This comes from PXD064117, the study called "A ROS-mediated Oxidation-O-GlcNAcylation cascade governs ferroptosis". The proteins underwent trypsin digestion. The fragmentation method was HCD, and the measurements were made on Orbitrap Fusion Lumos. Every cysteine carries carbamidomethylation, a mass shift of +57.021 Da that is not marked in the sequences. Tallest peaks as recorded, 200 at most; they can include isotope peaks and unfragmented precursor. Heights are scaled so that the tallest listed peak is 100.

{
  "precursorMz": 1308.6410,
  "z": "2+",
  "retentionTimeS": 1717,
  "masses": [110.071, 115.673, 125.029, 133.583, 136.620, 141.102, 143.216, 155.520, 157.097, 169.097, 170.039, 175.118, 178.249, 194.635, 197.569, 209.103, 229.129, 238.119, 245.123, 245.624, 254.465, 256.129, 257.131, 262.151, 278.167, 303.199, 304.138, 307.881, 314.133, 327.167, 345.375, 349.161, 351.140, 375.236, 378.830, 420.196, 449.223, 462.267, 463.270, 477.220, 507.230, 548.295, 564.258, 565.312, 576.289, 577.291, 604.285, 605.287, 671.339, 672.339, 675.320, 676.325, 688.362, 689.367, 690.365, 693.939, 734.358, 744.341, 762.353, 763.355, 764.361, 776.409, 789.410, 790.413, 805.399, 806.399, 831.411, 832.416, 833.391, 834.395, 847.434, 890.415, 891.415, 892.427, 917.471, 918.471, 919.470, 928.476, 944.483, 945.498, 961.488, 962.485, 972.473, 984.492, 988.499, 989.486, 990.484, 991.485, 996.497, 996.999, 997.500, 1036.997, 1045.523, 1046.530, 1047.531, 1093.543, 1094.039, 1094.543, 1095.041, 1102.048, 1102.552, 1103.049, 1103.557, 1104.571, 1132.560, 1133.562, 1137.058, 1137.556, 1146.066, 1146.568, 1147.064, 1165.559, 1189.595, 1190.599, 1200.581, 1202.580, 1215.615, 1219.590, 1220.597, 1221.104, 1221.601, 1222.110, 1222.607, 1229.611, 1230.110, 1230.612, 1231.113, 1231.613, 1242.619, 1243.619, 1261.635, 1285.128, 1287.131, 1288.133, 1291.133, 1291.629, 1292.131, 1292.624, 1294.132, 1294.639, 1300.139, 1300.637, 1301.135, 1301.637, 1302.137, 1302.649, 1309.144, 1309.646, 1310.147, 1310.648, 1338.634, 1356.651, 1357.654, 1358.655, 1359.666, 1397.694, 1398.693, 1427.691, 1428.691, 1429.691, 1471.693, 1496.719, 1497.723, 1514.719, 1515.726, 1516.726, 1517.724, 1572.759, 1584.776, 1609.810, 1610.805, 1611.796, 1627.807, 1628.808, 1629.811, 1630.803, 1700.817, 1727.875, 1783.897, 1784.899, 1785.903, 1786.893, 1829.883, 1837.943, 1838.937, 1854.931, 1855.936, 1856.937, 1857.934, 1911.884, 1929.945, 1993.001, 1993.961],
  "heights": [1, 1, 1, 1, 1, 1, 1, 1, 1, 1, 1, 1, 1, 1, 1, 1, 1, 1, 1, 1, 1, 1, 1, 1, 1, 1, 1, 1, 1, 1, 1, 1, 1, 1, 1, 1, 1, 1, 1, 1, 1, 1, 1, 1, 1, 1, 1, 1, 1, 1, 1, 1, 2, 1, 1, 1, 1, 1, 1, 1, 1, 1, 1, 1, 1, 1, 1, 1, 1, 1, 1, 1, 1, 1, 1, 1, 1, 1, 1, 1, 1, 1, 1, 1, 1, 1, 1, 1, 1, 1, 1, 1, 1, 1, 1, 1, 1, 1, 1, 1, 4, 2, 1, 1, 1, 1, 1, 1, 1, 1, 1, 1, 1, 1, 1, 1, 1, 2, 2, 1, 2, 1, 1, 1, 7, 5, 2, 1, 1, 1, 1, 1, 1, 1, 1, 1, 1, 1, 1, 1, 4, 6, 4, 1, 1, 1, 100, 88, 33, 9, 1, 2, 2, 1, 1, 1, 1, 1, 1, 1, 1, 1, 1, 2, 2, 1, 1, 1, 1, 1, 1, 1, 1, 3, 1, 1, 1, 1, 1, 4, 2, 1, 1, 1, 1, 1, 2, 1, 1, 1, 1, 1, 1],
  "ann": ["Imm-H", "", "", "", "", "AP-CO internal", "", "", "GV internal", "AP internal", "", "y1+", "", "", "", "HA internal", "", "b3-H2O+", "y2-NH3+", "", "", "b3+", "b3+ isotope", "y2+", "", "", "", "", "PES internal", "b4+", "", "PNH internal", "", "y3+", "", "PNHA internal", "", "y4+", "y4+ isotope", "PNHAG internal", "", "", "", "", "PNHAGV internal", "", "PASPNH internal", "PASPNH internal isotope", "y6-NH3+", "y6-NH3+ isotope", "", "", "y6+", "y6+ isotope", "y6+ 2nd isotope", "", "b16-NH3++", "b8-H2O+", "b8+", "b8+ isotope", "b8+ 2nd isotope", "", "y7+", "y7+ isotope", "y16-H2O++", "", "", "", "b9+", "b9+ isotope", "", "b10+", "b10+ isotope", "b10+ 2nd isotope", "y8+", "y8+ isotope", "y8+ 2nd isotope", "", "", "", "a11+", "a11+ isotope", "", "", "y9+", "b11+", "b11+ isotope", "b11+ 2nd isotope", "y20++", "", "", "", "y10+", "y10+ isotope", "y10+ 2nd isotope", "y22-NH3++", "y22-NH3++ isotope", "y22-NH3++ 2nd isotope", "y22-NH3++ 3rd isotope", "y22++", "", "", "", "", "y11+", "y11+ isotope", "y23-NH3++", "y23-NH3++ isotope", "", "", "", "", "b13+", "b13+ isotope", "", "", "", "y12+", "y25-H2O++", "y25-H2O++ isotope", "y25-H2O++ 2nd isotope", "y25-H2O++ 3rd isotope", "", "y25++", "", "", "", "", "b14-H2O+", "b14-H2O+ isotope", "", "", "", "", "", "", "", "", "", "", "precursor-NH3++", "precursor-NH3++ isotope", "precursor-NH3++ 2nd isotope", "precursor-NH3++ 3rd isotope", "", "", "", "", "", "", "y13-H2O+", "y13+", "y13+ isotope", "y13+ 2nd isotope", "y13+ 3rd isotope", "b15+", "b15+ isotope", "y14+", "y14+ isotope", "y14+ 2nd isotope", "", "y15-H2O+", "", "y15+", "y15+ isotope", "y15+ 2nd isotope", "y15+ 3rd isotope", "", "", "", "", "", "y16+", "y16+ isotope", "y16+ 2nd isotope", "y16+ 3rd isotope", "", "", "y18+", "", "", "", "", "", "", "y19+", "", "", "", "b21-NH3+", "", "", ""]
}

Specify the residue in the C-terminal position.
Arginine, written R.

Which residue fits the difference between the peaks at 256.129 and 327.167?
The gap equals 71.038 and corresponds to alanine (A), which has a residue mass of 71.037.

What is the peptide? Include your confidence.
SAPASPNHAGVLSAHSSGAQTPESLSR [99%]